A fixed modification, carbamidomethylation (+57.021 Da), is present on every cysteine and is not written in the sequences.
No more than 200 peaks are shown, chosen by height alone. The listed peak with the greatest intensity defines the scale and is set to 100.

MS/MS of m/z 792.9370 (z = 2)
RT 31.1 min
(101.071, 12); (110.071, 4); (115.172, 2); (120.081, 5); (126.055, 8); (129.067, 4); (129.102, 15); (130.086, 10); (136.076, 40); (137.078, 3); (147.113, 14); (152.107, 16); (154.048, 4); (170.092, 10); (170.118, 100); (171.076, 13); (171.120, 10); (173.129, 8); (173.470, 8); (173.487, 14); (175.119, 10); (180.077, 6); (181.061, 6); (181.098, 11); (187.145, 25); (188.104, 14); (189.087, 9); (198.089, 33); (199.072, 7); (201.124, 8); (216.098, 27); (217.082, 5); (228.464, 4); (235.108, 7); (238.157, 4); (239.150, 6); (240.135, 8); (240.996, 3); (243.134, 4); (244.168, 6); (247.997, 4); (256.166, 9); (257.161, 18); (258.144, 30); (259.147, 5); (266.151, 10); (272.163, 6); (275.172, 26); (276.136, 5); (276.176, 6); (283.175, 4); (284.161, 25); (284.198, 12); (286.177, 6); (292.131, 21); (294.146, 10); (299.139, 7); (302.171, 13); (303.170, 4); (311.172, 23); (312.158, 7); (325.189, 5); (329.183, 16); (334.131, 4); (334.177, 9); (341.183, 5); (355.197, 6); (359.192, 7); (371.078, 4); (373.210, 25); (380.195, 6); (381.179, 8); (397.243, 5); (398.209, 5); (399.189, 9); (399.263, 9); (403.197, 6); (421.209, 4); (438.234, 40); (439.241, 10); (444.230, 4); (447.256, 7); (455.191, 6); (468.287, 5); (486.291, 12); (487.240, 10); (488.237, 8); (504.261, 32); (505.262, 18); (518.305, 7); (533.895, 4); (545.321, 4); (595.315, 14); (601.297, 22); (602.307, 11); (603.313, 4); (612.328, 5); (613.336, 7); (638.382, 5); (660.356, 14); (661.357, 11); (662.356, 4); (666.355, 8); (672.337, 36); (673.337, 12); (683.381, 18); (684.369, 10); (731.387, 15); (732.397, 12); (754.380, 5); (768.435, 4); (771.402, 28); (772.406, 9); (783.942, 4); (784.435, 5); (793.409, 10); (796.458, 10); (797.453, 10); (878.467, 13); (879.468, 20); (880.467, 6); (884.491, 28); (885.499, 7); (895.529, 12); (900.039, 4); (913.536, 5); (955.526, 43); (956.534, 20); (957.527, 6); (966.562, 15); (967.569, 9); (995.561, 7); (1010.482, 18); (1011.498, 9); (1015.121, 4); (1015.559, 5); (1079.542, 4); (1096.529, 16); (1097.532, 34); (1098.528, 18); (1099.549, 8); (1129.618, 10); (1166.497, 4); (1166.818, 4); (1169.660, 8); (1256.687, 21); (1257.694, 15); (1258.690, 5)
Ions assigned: 955.526: y8, 136.076: imm. Y, 438.234: y3, 672.337: y5, 198.089: b2-H2O, 258.144: y2-NH3, 884.491: y7, 771.402: y6, 216.098: b2, 275.172: y2, 284.161: internal SK(+86.04)-H2O, 373.210: internal SK(+86.04)A, 311.172: b3-H2O, 601.297: y4, 292.131: internal YQ, 1256.687: y10, 956.534: y8 13C, 683.381: b6-H2O, 257.161: y2-H2O, 329.183: b3, 966.562: b9-H2O, 1257.694: y10 13C, 129.102: y1-H2O, 188.104: a2, 147.113: y1, 302.171: internal SK(+86.04), 284.198: internal ALV, 486.291: internal ISK(+86.04)A, 101.071: a1, 895.529: b8-H2O, 673.337: y5 13C, 1129.618: b10-H2O, 130.086: y1-NH3, 439.241: y3 13C, 796.458: b7-H2O, 399.189: b4-NH3, 967.569: b9-H2O 13C, 772.406: y6 13C, 334.177: internal VAY, 399.263: internal K(+86.04)AL, 1169.660: y9, 201.124: internal SI, 173.129: internal SI-CO, 885.499: y7 13C, 235.108: internal AY, 199.072: b2-NH3, 312.158: b3-NH3, 355.197: internal SK(+86.04)A-H2O, 276.176: y2 13C, 455.191: internal YYQ, 286.177: internal K(+86.04)A, 1258.690: y10 13C2, 913.536: b8, 398.209: b4-H2O, 612.328: b5-H2O, 259.147: y2-NH3 13C, 754.380: y6-NH3, 421.209: y3-NH3, 137.078: imm. Y 13C
Candidates, best first:
1. QSISK(+86.04)ALVAYYQK (fairly confident, 90%)
PTMs: hydroxyisobutyrylation on K5
Theoretical neutral mass: 1583.8559 Da
Precursor error: +2.2 ppm
Share of listed intensity explained: 51%
Bond coverage: 11 of 12
Protein match: Small ribosomal subunit protein uS9 (Rps16, P14131)
Protein positions: 86-98
Taxon: Mus musculus
Residues whose order the peaks leave open: Q1-S2

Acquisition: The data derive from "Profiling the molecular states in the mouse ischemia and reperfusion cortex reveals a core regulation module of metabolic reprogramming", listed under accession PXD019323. Species sampled: Mus musculus. enzyme=trypsin. Acquisition details: instrument Q Exactive Plus, fragmentation HCD.